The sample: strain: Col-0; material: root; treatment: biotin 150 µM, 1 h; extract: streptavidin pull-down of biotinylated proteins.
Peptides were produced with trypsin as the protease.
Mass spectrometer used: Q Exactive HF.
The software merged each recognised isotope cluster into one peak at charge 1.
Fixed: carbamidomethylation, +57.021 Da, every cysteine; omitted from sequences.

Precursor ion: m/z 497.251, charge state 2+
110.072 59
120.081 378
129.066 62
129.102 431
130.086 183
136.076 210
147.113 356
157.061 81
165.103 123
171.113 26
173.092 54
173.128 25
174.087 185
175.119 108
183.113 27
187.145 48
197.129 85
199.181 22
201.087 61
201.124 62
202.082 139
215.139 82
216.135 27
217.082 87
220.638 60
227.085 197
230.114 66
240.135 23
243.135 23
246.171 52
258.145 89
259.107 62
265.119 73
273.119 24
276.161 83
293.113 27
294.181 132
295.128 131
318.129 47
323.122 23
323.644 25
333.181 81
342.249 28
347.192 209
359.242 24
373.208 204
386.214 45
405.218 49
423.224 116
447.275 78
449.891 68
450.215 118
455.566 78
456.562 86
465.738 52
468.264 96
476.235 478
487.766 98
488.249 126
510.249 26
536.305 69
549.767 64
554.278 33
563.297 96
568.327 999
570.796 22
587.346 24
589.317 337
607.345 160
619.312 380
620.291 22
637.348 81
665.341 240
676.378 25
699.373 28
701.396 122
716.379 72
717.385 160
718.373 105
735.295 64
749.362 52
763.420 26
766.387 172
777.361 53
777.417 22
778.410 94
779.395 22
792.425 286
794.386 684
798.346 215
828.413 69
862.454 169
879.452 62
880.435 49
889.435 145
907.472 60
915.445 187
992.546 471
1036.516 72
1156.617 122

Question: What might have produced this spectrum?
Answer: NSGQALEFK
Confidence in the match: 0.95

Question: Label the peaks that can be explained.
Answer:
ion	m/z
y1	147.113
y2	294.181
y3	423.224
y4	536.305
y5	607.345
y7	792.425
y8	879.452
b2	202.082
b3	259.107
y1-H2O	129.102
y1-NH3	130.086
y3-H2O	405.218
y6-H2O	717.385
y6-NH3	718.373
a2	174.087
precursor-H2O²⁺	488.249
SGQ internal	273.119
Imm-F	120.081

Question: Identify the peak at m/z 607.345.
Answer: Ion: y5. m/z: 607.345. Corresponds to the last 5 residues (ALEFK), charge 1+.

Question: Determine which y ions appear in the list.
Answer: y1, y2, y3, y4, y5, y7 and y8.

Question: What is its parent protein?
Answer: Pre-mRNA-splicing factor SLU7-A (SMP1, Q9SHY8), residues 288 to 296; number of other genes with the same peptide: 6.

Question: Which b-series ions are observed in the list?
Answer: b2 and b3.